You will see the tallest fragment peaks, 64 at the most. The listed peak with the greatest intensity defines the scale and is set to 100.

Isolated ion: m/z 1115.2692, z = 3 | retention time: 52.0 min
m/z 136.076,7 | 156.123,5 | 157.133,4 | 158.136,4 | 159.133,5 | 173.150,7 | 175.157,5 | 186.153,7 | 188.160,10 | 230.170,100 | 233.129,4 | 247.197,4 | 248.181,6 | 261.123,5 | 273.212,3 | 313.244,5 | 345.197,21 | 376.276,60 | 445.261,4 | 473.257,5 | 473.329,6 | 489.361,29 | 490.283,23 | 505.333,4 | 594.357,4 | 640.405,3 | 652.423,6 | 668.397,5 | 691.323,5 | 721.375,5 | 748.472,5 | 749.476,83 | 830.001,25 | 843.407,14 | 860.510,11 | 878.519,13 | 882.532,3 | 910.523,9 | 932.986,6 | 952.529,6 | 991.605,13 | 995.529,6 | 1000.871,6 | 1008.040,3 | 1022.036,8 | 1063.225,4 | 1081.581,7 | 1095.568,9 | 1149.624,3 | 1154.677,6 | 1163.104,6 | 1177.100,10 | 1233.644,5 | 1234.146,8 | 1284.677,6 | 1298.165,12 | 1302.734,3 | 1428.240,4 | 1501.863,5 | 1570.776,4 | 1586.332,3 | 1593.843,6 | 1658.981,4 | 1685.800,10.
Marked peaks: 136.076 [immonium Y], 230.170 [whole tag], 233.129 [internal-PY-CO], 261.123 [internal-PY], 345.197 [b1], 376.276 [y1], 445.261 [a2], 473.257 [b2], 489.361 [y2], 505.333 [internal-K(+229.16)F], 652.423 [y3], 668.397 [internal-K(+229.16)FY], 691.323 [b3], 721.375 [b7++], 749.476 [y4], 830.001 [y9++], 843.407 [b9++], 860.510 [y5-H2O], 878.519 [y5], 991.605 [y6], 1008.040 [y12-NH3++], 1022.036 [b10++], 1095.568 [b11++], 1149.624 [b5], 1154.677 [y7], 1177.100 [b12++], 1233.644 [b13++], 1234.146 [b13++ 13C], 1298.165 [b14++], 1570.776 [b8], 1658.981 [y9], 1685.800 [b9]
Putative peptide: (+229.16)-DQW(+31.99)TK(+229.16)YEEDK(+229.16)FYLEPYLK(+229.16)
Assignment confidence: 90%
Elemental formula: C146[13C]16H239N27[15N]4O44
Calculated mass: 3342.7835 Da
Mass error: +0.7 ppm
Intensity explained: 73%
Bonds covered: 15 of 17
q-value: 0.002
Protein match: Cytochrome b-c1 complex subunit 7 (Uqcrb, Q9D855)
Species: Mus musculus
Neutral mass: 3342.786 Da

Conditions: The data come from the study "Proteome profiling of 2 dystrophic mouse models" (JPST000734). Sample origin: Mus musculus. The sample: strain: C57BL/6 background; material: tibialis anterior muscle; health: mixed: healthy and Duchenne muscular dystrophy models; time: 16 weeks of age; multiplexed genotypes: wild type, mdx, mdx52 (3 mice each); fraction: IEF fraction 53. The digestion used trypsin. How were the spectra acquired? On Q Exactive, using HCD.